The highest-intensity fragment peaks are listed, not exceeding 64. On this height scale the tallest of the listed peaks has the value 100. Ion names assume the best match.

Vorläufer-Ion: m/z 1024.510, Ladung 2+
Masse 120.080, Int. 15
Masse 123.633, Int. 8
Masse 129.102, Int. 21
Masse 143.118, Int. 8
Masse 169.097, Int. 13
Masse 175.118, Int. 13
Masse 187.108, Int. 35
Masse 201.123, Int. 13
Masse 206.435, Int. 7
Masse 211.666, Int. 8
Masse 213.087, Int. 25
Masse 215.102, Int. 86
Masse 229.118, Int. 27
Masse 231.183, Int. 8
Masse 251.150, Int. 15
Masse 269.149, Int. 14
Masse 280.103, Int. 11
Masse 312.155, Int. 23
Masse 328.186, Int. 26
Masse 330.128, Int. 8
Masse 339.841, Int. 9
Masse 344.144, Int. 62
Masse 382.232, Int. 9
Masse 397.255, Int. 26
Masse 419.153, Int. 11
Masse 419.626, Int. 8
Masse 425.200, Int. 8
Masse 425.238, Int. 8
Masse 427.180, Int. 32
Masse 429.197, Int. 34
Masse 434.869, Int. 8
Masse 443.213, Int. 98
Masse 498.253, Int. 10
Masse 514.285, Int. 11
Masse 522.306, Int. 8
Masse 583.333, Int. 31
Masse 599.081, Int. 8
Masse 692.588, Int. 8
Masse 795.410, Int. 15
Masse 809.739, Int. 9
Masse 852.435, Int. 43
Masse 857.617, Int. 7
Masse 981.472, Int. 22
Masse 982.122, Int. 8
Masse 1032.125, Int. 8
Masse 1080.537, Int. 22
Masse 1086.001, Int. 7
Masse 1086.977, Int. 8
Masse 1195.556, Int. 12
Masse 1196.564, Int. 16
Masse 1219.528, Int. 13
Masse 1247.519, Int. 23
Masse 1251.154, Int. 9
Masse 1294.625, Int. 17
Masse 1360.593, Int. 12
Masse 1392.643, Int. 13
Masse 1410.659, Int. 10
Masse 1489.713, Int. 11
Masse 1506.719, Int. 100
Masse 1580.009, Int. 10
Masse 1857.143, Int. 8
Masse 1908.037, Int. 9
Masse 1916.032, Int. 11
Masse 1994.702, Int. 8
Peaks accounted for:
- 397.255: y3 +HLK
- 583.333: y4 +W
- 795.410: y6 +PD
- 852.435: y7 +G
- 981.472: y8 +Q(+0.98)
- 1080.537: y9 +V
- 1195.556: y10 +D
- 1294.625: y11 +V
- 1506.719: y13 +PD
- 215.102: b2 +VD
- 328.186: b3 +I
- 443.213: b4 +D
- 1196.564: b11
- 129.102: y1-H2O
- 1392.643: y12-NH3
- 425.200: b4-H2O
- 187.108: a2
- 201.123: internal-DI-CO
- 213.087: internal-PD
- 229.118: internal-DI
- 251.150: internal-HL
- 312.155: internal-DVP
- 330.128: internal-DVD
- 344.144: internal-DID
- 425.238: internal-IDVP
- 427.180: internal-DVPD
- 429.197: internal-DVDV
Peptide call: VDIDVPDVDVQ(+0.98)GPDWHLK
Confidence: fairly confident
Backbone bonds with an ion: 12 of 17; Protein: Neuroblast differentiation-associated protein AHNAK (AHNAK, Q09666); Taxon: Homo sapiens; Measured neutral mass: 2047.005 Da; Residues whose order the peaks leave open: V1-D2, P6-D7, P13-D14, H16-K18

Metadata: Source species: Homo sapiens. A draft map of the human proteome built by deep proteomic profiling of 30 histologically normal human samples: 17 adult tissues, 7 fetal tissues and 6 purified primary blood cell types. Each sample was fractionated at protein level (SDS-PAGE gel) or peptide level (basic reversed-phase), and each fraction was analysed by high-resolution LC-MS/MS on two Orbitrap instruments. The sample: clinical group: histologically normal; time: fetal; material: placenta; extract: basic reversed-phase peptide fractionation; method: basic reversed-phase fractionation, LTQ Orbitrap Elite; fraction: 03. Proteolysis was carried out with trypsin. Fragmented using HCD.